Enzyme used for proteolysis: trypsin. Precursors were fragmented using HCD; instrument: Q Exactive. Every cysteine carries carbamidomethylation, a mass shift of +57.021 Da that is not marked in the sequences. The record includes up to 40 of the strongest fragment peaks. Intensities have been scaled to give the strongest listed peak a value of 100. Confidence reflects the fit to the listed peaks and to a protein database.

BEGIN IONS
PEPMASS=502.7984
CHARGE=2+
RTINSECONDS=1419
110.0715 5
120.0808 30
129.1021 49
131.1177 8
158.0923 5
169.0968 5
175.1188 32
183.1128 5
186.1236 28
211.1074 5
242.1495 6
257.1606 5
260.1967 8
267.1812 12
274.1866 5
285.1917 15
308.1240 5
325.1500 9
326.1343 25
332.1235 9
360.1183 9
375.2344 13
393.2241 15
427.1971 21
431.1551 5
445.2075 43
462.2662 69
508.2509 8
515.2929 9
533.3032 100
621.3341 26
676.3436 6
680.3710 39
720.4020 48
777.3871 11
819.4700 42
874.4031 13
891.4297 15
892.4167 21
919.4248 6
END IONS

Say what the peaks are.
120.0808 (immonium F); 158.0923 (y1-17); 169.0968 (b2-17); 175.1188 (y1); 186.1236 (b2); 267.1812 (b3-18); 285.1917 (b3); 393.2241 (y3); 508.2509 (y4); 621.3341 (y5); 720.4020 (y6); 819.4700 (y7)

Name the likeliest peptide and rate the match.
{"GKVVIDAFR": 0.99}

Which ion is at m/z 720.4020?
m/z 720.4020, ion y6, the last 6 residues (VIDAFR), charge 1+.

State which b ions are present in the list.
b2 and b3.

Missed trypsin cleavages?
1 altogether: after K2.

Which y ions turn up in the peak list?
y1, y3, y4, y5, y6 and y7.